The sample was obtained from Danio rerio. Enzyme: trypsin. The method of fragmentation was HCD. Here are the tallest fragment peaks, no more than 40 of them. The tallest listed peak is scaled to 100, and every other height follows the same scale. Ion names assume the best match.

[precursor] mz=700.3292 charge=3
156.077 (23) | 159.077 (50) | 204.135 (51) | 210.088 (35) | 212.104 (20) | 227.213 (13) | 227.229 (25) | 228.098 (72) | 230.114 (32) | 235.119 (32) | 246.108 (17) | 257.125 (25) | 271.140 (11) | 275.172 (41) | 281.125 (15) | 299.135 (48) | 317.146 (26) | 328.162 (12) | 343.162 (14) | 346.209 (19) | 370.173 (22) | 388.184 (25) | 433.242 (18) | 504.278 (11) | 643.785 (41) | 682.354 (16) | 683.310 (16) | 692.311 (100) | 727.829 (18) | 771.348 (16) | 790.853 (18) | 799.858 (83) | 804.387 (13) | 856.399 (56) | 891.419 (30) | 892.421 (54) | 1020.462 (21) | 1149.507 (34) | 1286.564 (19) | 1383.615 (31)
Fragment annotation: 204.14 (y2+) | 275.17 (y3+) | 346.21 (y4+) | 433.24 (y5+) | 504.28 (y6+) | 804.39 (y9+) | 891.42 (y10+) | 1020.46 (y11+) | 1149.51 (y12+) | 1286.56 (y13+) | 643.79 (y13++) | 1383.62 (y14+) | 692.31 (y14++) | 727.83 (y15++) | 771.35 (y16++) | 799.86 (y17++) | 856.40 (y18++) | 159.08 (b2+) | 246.11 (b3+) | 317.15 (b4+) | 388.18 (b5+) | 683.31 (y14-H2O++) | 790.85 (y17-H2O++) | 228.10 (b3-H2O+) | 299.14 (b4-H2O+) | 370.17 (b5-H2O+) | 212.10 (int SAA-H2O) | 230.11 (int SAA) | 235.12 (int PH)
Candidate sequences:
1. ASSAALGSAPHEESGNEASAAGK - near certain
Calculated monoisotopic mass: 2097.9563 Da
Bond coverage: 18 of 22
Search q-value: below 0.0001
Protein: Reticulon (rtn4b, Q4G5V0)
Position in protein: 7-29
Species: Danio rerio
Measured neutral mass: 2097.966 Da